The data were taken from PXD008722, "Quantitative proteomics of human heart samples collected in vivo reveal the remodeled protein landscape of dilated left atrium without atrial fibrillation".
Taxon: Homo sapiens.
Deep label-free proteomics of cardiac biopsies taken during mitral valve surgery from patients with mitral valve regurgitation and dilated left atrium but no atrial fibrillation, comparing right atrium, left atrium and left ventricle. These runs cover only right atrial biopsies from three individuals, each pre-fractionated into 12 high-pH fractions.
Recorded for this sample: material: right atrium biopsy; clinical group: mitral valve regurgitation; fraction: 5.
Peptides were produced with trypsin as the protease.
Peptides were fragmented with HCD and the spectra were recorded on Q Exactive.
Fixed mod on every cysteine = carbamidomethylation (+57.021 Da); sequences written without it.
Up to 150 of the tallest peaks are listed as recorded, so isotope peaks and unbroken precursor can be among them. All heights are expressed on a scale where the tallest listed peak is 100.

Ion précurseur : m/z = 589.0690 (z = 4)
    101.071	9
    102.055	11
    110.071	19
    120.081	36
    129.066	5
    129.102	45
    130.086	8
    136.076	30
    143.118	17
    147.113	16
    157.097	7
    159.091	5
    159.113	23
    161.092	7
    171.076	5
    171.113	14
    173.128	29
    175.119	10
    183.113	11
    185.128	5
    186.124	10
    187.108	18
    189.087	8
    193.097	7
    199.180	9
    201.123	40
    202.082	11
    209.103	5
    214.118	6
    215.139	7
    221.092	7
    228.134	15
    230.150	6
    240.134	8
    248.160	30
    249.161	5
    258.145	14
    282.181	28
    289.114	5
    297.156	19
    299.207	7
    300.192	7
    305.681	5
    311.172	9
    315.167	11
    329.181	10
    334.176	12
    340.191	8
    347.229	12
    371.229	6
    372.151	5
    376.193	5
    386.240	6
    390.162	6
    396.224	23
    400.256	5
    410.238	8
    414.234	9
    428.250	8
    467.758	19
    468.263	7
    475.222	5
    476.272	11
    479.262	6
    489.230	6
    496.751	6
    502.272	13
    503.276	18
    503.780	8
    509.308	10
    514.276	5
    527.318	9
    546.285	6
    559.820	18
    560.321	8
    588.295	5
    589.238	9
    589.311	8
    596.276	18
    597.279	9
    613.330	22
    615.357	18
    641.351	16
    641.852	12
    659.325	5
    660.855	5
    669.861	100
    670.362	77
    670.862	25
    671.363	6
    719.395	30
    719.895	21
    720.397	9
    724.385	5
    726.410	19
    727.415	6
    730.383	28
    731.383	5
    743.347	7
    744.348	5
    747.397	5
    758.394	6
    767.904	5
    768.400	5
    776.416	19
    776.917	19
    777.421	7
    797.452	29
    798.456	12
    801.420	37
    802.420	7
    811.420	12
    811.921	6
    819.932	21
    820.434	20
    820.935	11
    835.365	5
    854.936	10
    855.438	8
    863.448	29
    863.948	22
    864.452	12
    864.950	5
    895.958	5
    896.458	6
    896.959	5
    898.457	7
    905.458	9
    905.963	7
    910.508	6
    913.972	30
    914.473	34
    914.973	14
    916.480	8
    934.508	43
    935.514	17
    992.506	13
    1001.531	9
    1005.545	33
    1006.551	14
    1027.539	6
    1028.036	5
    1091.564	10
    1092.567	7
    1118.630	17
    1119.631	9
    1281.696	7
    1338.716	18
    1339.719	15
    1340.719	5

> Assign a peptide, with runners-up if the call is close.
ISVAGVTSSNVGYLAHAIHQ[+0.9840]VTK 99%

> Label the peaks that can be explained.
y1 (147.113), y2 (248.160), y3 (347.229), y4 (476.272), y5 (613.330), y6 (726.410), y7 (797.452), y8 (934.508), y8^2+ (467.758), y9 (1005.545), y9^2+ (503.276), y10 (1118.630), y10^2+ (559.820), y11 (1281.696), y11^2+ (641.351), y12 (1338.716), y12^2+ (669.861), y13^2+ (719.395), y14^2+ (776.416), y15^2+ (819.932), y16^2+ (863.448), y17^2+ (913.972), y20^2+ (1027.539), y22^3+ (747.397), b2 (201.123), b3 (300.192), b4 (371.229), b5 (428.250), b6 (527.318), b10 (916.480), y1-H2O (129.102), y1-NH3 (130.086), y2-H2O (230.150), y12-H2O^2+ (660.855), y14-NH3^2+ (767.904), y15-NH3^2+ (811.420), y16-NH3^2+ (854.936), y17-NH3^2+ (905.458), b2-H2O (183.113), b3-H2O (282.181), b5-H2O (410.238), b6-H2O (509.308), b10-H2O (898.457), a2 (173.128), a5 (400.256), int. AG-CO (101.071), int. AG (129.066), int. VA-CO (143.118), int. GV (157.097), int. SV-CO (159.113), int. TS-CO (161.092), int. TS-H2O (171.076), int. VA (171.113), int. LA (185.128), int. NV-CO (186.124), int. SV (187.108), int. TS (189.087), int. GY-CO (193.097), int. SN (202.082), int. AH (209.103), int. NV (214.118), int. GY (221.092), int. VAG (228.134), int. SVA-H2O (240.134), int. SVA (258.145), int. SSN (289.114), int. SVAG (315.167), int. AGVT (329.181), int. GYL (334.176), int. TSSN (390.162), int. IHQ[+0.9840]V (479.262), imm. H (110.071), imm. Y (136.076), y2 13C (249.161), y8^2+ 13C (468.263), y9^2+ 13C (503.780), y10^2+ 13C (560.321), y11^2+ 13C (641.852), y12^2+ 13C (670.362), y12^2+ 13C2 (670.862), y12^2+ 13C3 (671.363), y13^2+ 13C (719.895), y13^2+ 13C2 (720.397), y6 13C (727.415), y14-NH3^2+ 13C (768.400), y14^2+ 13C (776.917), y14^2+ 13C2 (777.421), y7 13C (798.456), y15-NH3^2+ 13C (811.921), y15^2+ 13C (820.434), y15^2+ 13C2 (820.935), y16-NH3^2+ 13C (855.438), y16^2+ 13C (863.948), y16^2+ 13C2 (864.452), y16^2+ 13C3 (864.950), y17-NH3^2+ 13C (905.963), y17^2+ 13C (914.473), y17^2+ 13C2 (914.973), y8 13C (935.514), y9 13C (1006.551), y20^2+ 13C (1028.036), y10 13C (1119.631), y12 13C (1339.719), y12 13C2 (1340.719)

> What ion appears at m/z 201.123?
That peak, m/z 201.123, is b2: the first 2 residues (IS), charge 1+.

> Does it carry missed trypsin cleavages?
Zero missed sites.